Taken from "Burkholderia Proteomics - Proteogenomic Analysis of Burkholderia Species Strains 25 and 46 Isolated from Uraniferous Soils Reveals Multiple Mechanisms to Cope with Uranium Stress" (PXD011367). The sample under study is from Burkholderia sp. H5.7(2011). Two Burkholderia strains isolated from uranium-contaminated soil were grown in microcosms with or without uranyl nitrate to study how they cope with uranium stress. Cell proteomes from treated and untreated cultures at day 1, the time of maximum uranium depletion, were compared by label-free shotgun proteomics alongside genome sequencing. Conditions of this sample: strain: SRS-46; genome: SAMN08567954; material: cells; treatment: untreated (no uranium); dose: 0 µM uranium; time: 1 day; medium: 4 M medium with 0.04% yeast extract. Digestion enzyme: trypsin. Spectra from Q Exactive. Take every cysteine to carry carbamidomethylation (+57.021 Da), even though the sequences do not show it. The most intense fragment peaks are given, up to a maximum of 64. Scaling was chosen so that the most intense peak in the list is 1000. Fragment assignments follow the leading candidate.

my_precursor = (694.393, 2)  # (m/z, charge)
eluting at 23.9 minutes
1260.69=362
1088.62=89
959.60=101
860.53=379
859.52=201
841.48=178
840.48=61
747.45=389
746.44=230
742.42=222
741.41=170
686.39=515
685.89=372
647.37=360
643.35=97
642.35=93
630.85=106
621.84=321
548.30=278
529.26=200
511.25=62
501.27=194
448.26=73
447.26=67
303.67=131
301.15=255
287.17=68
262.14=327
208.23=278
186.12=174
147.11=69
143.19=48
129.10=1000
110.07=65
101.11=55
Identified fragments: 147.11 [y(1)+]; 262.14 [y(2)+]; 447.26 [y(4)+]; 548.30 [y(5)+]; 647.37 [y(6)+]; 746.44 [y(7)+]; 859.52 [y(8)+]; 186.12 [b(2)+]; 301.15 [b(3)+]; 529.26 [b(5)+]; 642.35 [b(6)+]; 741.41 [b(7)+]; 840.48 [b(8)+]; 129.10 [y(1)-H2O+]; 621.84 [y(12)-NH3++]; 511.25 [b(5)-H2O+]; 101.11 [a(1)+]; 501.27 [a(5)+]
Proposed sequence: KGDEVIVVTGKDK [0.99]
Modifications: none; Molecular formula: C60H106N16O21; Calculated mass: 1386.7718 Da; Bond coverage: 9 of 12; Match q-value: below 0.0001; Neutral mass: 1386.771 Da; Order taken from the database: K1-G2, E4-V5, G10-K11